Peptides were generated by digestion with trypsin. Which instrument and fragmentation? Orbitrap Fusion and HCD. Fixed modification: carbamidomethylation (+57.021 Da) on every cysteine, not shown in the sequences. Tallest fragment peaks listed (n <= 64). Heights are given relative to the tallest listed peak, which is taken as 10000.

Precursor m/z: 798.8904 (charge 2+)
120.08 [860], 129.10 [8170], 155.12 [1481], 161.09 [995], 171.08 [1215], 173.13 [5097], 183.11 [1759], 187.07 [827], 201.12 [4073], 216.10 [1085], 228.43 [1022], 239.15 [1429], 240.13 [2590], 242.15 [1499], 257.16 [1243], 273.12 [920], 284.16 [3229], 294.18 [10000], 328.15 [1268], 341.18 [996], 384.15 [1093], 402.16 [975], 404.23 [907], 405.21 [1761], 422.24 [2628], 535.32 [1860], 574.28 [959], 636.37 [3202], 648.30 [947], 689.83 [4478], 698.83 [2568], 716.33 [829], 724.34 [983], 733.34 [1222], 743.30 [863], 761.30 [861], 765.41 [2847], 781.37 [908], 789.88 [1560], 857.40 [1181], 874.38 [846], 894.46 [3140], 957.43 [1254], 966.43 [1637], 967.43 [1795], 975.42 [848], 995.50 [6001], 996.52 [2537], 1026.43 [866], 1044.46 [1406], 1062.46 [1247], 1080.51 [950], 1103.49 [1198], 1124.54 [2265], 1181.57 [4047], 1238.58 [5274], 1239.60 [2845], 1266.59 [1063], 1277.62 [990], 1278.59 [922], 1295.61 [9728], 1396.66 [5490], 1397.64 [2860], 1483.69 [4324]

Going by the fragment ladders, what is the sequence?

Precursor m/z = 798.8904, charge = 2+, neutral mass = 1595.766 Da.

y series (read from the C-terminus; start 19.018, water plus a proton):
y2 294.18: +275.16 = a gap consistent with F + K
y3 422.24: +128.06 = Q
y4 535.32: +113.08 = L/I
y5 636.37: +101.05 = T
y6 765.41: +129.04 = E
y7 894.46: +129.05 = E
y8 995.50: +101.04 = T
y9 1124.54: +129.04 = E
y10 1181.57: +57.03 = G
y11 1238.58: +57.01 = G
y12 1295.61: +57.03 = G
y13 1396.66: +101.05 = T
y14 1483.69: +87.03 = S
MH+ - last y ion: 113.08 = L/I

b series, N-terminal end first, starting from the mass of a proton (1.007):
b2 201.12: +200.11 = a gap consistent with L/I + S, or T + V
b? 1062.46: +861.34 = a stretch that the mass alone does not identify

Partial sequence: LSTGGGETEETLQ[gap 275.16]. I and L are not distinguished.

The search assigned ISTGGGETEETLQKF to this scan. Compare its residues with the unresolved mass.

The gap of 275.16 is KF, calculated 275.163.
The whole peptide comes to 1595.768 Da, against 1595.766 measured.

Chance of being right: 99%
Annotated peaks: 120.08 (imm. F), 173.13 (a2), 183.11 (b2-H2O), 187.07 (GE internal), 201.12 (b2), 216.10 (TGG internal), 242.15 (LQ internal), 257.16 (QK internal), 273.12 (TGGG internal), 284.16 (b3-H2O), 294.18 (y2), 341.18 (b4-H2O), 404.23 (y3-H2O), 405.21 (y3-NH3), 422.24 (y3), 535.32 (y4), 636.37 (y5), 648.30 (y12^2+), 689.83 (y13-H2O^2+), 698.83 (y13^2+), 733.34 (y14-H2O^2+), 765.41 (y6), 789.88 (precursor-H2O^2+), 894.46 (y7), 995.50 (y8), 1044.46 (b11-H2O), 1062.46 (b11), 1124.54 (y9), 1181.57 (y10), 1238.58 (y11), 1278.59 (y12-NH3), 1295.61 (y12), 1396.66 (y13), 1483.69 (y14)